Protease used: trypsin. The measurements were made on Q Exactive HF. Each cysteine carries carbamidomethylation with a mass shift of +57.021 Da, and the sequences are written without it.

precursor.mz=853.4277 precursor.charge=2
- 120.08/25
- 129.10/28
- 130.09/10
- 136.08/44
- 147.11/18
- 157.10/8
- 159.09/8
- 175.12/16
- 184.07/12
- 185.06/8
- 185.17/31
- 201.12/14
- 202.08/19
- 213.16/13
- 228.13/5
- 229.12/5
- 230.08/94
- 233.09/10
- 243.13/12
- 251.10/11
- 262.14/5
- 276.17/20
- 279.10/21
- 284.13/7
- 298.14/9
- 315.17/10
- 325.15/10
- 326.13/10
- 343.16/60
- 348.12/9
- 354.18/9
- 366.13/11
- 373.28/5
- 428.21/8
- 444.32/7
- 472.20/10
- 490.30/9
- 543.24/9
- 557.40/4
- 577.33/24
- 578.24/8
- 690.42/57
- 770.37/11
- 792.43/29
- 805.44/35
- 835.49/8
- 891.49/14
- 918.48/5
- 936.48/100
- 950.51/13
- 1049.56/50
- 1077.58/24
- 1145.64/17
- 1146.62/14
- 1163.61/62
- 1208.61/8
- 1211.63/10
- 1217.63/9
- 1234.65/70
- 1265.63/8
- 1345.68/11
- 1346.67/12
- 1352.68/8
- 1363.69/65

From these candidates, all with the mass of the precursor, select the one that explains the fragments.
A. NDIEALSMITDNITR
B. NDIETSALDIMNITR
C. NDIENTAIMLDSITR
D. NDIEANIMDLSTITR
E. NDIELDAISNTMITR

The answer is NDIEANIMDLSTITR, option D.

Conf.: secure, 99%
Assigned peaks: y1 (175.12), a2 (202.08), int(NI) (228.13), int(DI) (229.12), b2 (230.08), int(IE) (243.13), y2 (276.17), a3 (315.17), b3-H2O (325.15), b3-NH3 (326.13), b3 (343.16), int(IEAN) (428.21), b4 (472.20), y4 (490.30), b5 (543.24), y5 (577.33), y6 (690.42), b7 (770.37), y7 (805.44), y8-H2O (918.48), y8 (936.48), y9 (1049.56), y10 (1163.61), y11-NH3 (1217.63), y11 (1234.65), y12-H2O (1345.68), y12-NH3 (1346.67), y12 (1363.69)
Probable second peptide in the scan: VTGPSGMWVGFNVIDK [z=2] - y1 (147.11), b2 (201.12), y2 (262.14), y7 (792.43), y8 (891.49), y9 (1077.58), y10 (1208.61), y11 (1265.63)